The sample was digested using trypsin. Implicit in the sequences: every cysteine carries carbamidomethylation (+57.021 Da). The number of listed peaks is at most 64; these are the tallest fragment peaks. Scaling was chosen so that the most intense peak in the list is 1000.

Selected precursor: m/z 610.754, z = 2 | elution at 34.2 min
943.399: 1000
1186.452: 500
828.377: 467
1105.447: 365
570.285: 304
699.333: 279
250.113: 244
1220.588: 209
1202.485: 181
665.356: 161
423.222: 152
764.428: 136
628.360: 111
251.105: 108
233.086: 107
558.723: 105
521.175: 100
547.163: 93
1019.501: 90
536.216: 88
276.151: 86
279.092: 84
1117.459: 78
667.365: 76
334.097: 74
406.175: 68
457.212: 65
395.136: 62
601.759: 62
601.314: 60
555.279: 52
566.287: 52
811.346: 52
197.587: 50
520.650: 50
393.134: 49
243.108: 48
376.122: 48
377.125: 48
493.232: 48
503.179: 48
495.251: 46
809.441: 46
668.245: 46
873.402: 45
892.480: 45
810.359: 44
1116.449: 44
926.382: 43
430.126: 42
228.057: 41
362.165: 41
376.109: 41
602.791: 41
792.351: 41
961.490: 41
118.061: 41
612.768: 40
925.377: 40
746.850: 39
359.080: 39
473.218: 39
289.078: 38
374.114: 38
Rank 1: NYDEEFFEK (confidence 99%)
Chemical formula: C56H73N11O20 | Calculated monoisotopic mass: 1219.5033 Da | Share of listed intensity explained: 42% | Observed mass: 1219.493 Da | Order not shown by the fragments: N1-Y2, E8-K9
What each peak is:
mz,ion
250.113,a2
276.151,y2
374.114,DEE internal
376.109,b3-NH3
393.134,b3
406.175,y6-NH3++
423.222,y3
570.285,y4
601.759,prec-H2O++
699.333,y5
810.359,y6-H2O
811.346,y6-NH3
828.377,y6
925.377,y7-H2O
926.382,y7-NH3
943.399,y7